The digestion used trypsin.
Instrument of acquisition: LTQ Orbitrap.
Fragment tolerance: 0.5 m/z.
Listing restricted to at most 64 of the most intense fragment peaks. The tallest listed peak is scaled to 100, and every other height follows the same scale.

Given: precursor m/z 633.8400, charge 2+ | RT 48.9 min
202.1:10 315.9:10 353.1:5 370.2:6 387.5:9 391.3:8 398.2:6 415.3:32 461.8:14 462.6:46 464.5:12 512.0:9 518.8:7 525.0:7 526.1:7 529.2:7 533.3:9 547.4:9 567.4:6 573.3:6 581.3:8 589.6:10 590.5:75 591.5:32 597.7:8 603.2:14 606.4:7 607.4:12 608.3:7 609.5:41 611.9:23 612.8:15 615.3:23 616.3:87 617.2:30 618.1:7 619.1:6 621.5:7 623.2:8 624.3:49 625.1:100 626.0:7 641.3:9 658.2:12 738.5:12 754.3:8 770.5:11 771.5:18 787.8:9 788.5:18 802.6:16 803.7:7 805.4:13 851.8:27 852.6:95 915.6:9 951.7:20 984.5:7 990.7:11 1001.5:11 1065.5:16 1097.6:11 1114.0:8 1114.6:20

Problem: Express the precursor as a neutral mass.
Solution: That works out to 1265.665 Da: (m/z − 1.00728) × 2.

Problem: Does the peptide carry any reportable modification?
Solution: Yes: a heavy SILAC label on K11.

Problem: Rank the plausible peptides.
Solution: SNNVNEFPVLK[Label:13C(6)] (confidence 99%)

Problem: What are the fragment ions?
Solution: 462.6 y4+ | 609.5 y5+ | 738.5 y6+ | 852.6 y7+ | 951.7 y8+ | 533.3 y9++ | 590.5 y10++ | 202.1 b2+ | 415.3 b4+ | 529.2 b5+ | 658.2 b6+ | 805.4 b7+ | 1001.5 b9+ | 1114.6 b10+ | 398.2 b4-NH3+ | 641.3 b6-NH3+ | 788.5 b7-NH3+ | 984.5 b9-NH3+ | 1097.6 b10-NH3+ | 625.1 precursor-H2O++

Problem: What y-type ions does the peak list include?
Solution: y4, y5, y6, y7, y8, y9 and y10.

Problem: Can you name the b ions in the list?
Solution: b2, b4, b5, b6, b7, b9 and b10.

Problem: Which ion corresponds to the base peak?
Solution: Identity of m/z 625.1: precursor-H2O++ - the whole peptide after loss of water.